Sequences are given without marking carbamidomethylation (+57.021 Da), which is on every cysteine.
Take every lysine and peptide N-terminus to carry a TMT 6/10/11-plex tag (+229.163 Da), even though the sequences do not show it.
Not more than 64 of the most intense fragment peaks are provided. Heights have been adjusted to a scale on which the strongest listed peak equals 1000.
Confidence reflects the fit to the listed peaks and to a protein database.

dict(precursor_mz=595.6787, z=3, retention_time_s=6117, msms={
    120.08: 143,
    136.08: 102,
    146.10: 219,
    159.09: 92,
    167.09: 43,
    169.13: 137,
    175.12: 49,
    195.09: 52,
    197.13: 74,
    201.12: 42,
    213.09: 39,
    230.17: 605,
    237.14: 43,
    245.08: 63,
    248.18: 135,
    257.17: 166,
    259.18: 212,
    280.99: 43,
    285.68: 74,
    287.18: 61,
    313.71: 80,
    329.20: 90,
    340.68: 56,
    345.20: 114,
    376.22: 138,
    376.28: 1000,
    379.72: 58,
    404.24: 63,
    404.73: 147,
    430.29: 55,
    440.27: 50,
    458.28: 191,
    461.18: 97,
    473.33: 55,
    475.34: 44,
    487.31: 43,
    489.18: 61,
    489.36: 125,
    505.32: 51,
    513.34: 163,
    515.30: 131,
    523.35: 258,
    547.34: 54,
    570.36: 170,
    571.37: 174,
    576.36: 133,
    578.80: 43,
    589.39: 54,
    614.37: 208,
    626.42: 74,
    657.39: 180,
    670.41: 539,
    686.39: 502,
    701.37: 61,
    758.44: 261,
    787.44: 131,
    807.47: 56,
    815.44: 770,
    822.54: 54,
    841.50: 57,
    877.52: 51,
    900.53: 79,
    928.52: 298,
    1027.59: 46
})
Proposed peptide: DIIDELVTSGHK 99%
Calculated monoisotopic mass: 1784.0086 Da
Error: +3.2 ppm
Matched intensity: 57%
Bond coverage: 11 of 11
Neutral mass: 1784.014 Da
Residues whose order the peaks leave open: none
Peak assignments:
int. GH-CO: 167.09
int. GH: 195.09
int. VT: 201.12
intact tag: 230.17
int. DE: 245.08
y2++: 257.17
y3++: 285.68
y4++: 329.20
b1: 345.20
y1: 376.28
y5++: 379.72
a2: 430.29
b2-H2O: 440.27
b2: 458.28
y2: 513.34
y3: 570.36
b3: 571.37
y4: 657.39
b4: 686.39
y5: 758.44
a5: 787.44
b5: 815.44
a6: 900.53
b6: 928.52
b7: 1027.59

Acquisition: The sample was taken from Mus musculus. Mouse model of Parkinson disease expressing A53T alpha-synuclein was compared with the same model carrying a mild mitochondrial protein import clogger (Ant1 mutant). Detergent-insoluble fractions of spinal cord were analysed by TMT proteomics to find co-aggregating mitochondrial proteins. Sample conditions: material: spinal cord, Triton X-100 insoluble fraction; extract: 0.5% Triton X-100 insoluble fraction. Proteolytic enzyme: trypsin. Instrument | Orbitrap Fusion Lumos.